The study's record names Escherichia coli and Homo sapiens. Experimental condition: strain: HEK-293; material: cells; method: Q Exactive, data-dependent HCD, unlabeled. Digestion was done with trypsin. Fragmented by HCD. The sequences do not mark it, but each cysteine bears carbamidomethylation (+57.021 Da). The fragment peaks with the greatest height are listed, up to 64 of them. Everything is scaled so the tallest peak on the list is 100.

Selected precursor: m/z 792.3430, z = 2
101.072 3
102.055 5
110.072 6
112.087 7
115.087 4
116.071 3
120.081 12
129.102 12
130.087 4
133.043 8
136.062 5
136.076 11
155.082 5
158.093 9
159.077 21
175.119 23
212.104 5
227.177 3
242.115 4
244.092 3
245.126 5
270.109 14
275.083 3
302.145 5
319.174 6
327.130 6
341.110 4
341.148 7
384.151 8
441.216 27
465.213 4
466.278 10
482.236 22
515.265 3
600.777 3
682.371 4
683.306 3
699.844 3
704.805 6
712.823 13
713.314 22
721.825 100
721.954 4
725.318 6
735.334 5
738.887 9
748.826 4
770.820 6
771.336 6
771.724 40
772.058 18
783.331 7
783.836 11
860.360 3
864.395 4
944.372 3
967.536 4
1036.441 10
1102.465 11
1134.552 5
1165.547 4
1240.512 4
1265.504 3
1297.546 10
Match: (+26)-DQGGFGDRNEYGSR
ID confidence: high
Not ruled out: none found
PTMs: an acetaldehyde adduct on the N-terminus
Monoisotopic mass: 1582.6760 Da
Error: -2.9 ppm
Share of listed intensity explained: 61%
Protein match: Far upstream element-binding protein 2 (KHSRP, Q92945)
Position in protein: 307-320
Organism: Homo sapiens
Observed mass: 1582.671 Da
Explained peaks: 101.07 imm Q; 102.06 imm E; 112.09 imm R-NH3; 120.08 imm F; 136.08 imm Y; 158.09 y1-NH3; 175.12 y1; 242.12 a2; 244.09 int. NE; 245.13 y2-NH3; 270.11 b2; 302.15 y3-NH3; 319.17 y3; 327.13 b3; 384.15 b4; 441.22 y7++; 465.21 y4-NH3; 482.24 y4; 600.78 y10++; 712.82 y13-H2O++; 713.31 y13-NH3++; 721.83 y13++; 725.32 y6; 783.33 precursor-H2O++; 783.84 precursor-NH3++; 864.40 y7-NH3; 1036.44 y9-NH3; 1102.47 b10; 1297.55 y12-NH3